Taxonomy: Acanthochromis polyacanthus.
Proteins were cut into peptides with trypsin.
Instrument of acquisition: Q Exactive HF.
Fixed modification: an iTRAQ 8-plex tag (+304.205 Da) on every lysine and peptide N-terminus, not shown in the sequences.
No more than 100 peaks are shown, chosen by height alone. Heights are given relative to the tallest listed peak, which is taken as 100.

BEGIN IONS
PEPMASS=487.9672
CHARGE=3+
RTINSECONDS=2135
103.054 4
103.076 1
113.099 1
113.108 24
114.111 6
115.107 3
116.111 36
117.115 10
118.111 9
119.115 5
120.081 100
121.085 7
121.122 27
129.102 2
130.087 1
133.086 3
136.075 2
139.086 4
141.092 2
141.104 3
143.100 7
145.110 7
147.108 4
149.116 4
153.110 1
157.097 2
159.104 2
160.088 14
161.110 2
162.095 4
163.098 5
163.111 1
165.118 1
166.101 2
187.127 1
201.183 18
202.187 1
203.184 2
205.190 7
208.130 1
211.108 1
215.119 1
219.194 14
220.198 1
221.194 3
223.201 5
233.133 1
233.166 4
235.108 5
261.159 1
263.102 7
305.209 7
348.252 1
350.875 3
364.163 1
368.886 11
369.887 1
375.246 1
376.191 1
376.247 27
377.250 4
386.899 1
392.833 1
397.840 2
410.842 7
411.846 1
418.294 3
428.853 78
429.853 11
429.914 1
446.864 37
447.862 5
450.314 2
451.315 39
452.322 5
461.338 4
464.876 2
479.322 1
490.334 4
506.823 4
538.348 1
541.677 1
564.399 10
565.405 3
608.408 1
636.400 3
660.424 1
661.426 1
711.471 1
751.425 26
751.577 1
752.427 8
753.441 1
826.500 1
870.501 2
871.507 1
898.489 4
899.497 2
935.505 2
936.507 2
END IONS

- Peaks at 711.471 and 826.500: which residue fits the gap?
  The residue mass of aspartate (D) is 115.027, which matches the gap of 115.029.

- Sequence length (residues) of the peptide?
  7 residues long.

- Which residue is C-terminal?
  Residue: lysine (K).

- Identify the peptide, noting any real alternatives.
  ALFDFLK (99%)

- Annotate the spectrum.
  451.315 y1
564.399 y2
711.471 y3
826.500 y4
376.247 b1
636.400 b3
751.425 b4
898.489 b5
348.252 a1
461.338 a2
608.408 a3
870.501 a5
305.209 cleaved tag
113.108 tag reporter
114.111 tag reporter
115.107 tag reporter
116.111 tag reporter
117.115 tag reporter
118.111 tag reporter
119.115 tag reporter
121.122 tag reporter
377.250 b1 isotope
452.322 y1 isotope
565.405 y2 isotope
752.427 b4 isotope
871.507 a5 isotope
899.497 b5 isotope

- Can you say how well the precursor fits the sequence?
  -3.8 ppm, based on a calculated m/z of 487.9690.

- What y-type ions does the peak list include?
  y1, y2, y3 and y4.

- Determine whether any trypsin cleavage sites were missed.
  Count: 0.